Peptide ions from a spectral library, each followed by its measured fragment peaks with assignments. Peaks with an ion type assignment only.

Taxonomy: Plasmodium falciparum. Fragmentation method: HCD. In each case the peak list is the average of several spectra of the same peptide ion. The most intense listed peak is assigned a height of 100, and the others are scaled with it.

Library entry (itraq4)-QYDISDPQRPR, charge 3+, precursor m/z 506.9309
136.076/8 immonium Y
145.109/26 whole tag
158.093/1 y1-NH3
175.120/7 y1
185.093/3 int. DP-CO
201.125/3 int. IS
213.089/2 int. DP
226.120/3 int. PQ
245.175/3 a1
272.173/6 y2
273.170/7 b1
278.671/2 y4++
318.684/12 y5-NH3++
327.197/100 y5++
382.222/2 int. PQR
411.249/3 y3-NH3
428.275/1 y3
436.234/2 b2
484.770/5 y8++
534.235/2 b3-NH3
539.308/5 y4-NH3
551.262/16 b3
556.334/2 y4
623.816/2 y10++
636.361/7 y5-NH3
653.389/5 y5
664.347/3 b4
733.368/1 b5-H2O
751.379/2 b5
866.405/6 b6
Assignment confidence: high

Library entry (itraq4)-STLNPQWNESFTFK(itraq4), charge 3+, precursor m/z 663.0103
145.108/13 whole tag
159.091/46 immonium W
232.141/7 b1
291.217/52 y1
329.186/9 int. TLN
333.188/8 b2
418.280/9 a3
438.286/32 y2
446.275/22 b3
532.326/10 a4
539.334/31 y3
560.319/100 b4
657.368/8 b5
686.402/18 y4
773.435/28 y5
785.431/21 b6
902.476/11 y6
1016.520/15 y7
Assignment confidence: high